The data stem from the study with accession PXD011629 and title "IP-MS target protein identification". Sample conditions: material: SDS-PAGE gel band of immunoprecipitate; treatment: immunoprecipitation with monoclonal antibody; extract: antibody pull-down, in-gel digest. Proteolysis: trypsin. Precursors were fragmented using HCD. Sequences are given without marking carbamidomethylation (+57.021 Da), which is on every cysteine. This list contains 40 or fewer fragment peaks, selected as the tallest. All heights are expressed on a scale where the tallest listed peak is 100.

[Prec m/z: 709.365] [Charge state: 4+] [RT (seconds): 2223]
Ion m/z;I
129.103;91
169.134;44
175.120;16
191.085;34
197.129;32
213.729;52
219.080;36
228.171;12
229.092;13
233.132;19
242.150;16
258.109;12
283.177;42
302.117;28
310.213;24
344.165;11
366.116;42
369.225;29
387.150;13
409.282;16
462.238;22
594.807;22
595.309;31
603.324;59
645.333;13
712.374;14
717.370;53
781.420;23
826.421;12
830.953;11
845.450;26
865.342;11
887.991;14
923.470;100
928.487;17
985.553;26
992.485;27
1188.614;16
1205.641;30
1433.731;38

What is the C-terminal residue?
Arginine, symbol R.

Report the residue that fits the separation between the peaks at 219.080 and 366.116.
Here the gap is 147.036, a match for methionine (M) with oxidation with its residue mass of 147.035.

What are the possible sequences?
  M(ox)AM(ox)LQEEPVIVKPMPGKPNTQNPPR, probability 99%

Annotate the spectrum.
  169.13 internal PV-28
  175.12 y1
  191.09 a2
  197.13 internal PV
  219.08 b2
  228.17 internal VK
  242.15 internal LQ
  258.11 internal QE
  283.18 internal PGK
  302.12 b3-64
  310.21 internal PVI
  366.12 b3
  369.23 y3
  387.15 internal QEE
  409.28 internal PVIV
  462.24 y8^2+
  594.81 y11-17^2+
  595.31 y11-17^2+ 13C
  603.32 y11^2+
  712.37 y6
  717.37 y13^2+
  781.42 y14^2+
  826.42 y7
  830.95 y15^2+
  865.34 b7
  923.47 y8
  985.55 y18^2+
  1188.61 y11-17
  1205.64 y11
  1433.73 y13

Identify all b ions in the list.
b2, b3 and b7.

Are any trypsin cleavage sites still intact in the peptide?
No.

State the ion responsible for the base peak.
m/z 923.470 is assigned as y8, that is, the last 8 residues (PNTQNPPR), charge 1+.

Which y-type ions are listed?
y1, y3, y6, y7, y8, y11, y13, y14, y15 and y18.